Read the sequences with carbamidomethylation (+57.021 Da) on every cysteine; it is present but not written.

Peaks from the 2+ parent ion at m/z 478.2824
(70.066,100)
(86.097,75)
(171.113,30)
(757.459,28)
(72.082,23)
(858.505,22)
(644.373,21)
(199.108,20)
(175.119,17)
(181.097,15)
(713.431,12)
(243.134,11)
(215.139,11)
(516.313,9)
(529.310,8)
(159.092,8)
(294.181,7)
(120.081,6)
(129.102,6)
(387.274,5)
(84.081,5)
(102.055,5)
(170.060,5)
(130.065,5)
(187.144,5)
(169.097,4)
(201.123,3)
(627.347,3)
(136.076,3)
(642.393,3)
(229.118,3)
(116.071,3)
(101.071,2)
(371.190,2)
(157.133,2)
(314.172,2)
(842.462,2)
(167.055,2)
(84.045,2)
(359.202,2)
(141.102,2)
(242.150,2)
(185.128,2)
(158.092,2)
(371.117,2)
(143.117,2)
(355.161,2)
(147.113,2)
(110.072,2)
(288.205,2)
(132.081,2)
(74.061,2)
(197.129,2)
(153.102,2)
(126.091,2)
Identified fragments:
- immonium P, 70.066
- immonium E-H2O, 84.045
- immonium L/I, 86.097
- immonium E, 102.055
- internal-LG-CO, 143.117
- internal-AL-CO, 157.133
- y1-NH3, 158.092
- internal-LG, 171.113
- y1, 175.119
- internal-AL, 185.128
- a2, 215.139
- internal-ALG, 242.150
- b2, 243.134
- b3, 314.172
- y3, 359.202
- internal-EALG, 371.190
- y5, 529.310
- y6, 642.393
- y7, 713.431
Proposed peptides:
#1 IEALGLPSR	99%
Monoisotopic mass: 954.5498 Da | Error: +0.4 ppm | Share of listed intensity explained: 55% | Residues whose order the peaks leave open: I1-E2, G5-L6, P7-S8

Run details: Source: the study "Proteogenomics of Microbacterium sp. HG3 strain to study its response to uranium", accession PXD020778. The sample originates from Microbacterium sp. Recorded for this sample: strain: HG3. Protein digestion was performed with trypsin. Spectrometer: Q Exactive HF.